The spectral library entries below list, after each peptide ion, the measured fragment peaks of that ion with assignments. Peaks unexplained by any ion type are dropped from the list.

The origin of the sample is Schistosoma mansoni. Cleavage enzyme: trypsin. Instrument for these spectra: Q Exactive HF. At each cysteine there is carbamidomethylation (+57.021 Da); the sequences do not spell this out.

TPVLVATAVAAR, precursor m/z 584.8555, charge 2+
1. 758.450|100 = y8
2. 871.534|98 = y9
3. 659.381|80 = y7
4. 86.097|77 = immonium L/I
5. 970.601|45 = y10
6. 298.175|26 = b3
7. 588.344|20 = y6
8. 175.118|17 = y1
9. 411.259|17 = b4
10. 197.128|13 = internal-PV
11. 171.113|13 = a2
12. 185.164|13 = internal-VL-CO
13. 199.107|13 = b2
14. 169.133|12 = internal-PV-CO
15. 310.212|9 = internal-PVL
16. 213.159|9 = internal-VL
17. 158.092|6 = y1-NH3
18. 280.166|5 = b3-H2O
19. 487.296|4 = y5
20. 300.166|3 = y3-NH3
21. 343.198|3 = internal-VATA
Confidence in the match: almost certain, 99%

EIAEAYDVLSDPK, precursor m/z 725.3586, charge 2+
1. 215.139|100 = a2
2. 244.165|84 = y2
3. 1007.497|61 = y9
4. 1207.581|55 = y11
5. 936.465|48 = y8
6. 201.086|43 = internal-AE
7. 773.402|35 = y7
8. 559.308|22 = y5
9. 129.102|22 = y1-H2O
10. 658.376|20 = y6
11. 1136.541|20 = y10
12. 243.133|18 = b2
13. 296.160|17 = b3-H2O
14. 272.123|15 = internal-AEA
15. 102.054|14 = a1
16. 446.223|13 = y4
17. 350.135|12 = internal-AYD
18. 425.205|12 = b4-H2O
19. 147.113|11 = y1
20. 225.122|10 = b2-H2O
21. 136.075|10 = immonium Y
22. 378.166|9 = internal-YDV
23. 173.091|9 = internal-AE-CO
24. 226.154|8 = y2-H2O
25. 314.170|8 = b3
26. 449.202|7 = internal-AYDV
27. 279.097|5 = internal-YD
28. 359.192|4 = y3
29. 1118.533|4 = y10-H2O
30. 496.241|4 = b5-H2O
31. 491.248|4 = internal-YDVL
Confidence in the match: almost certain, 99%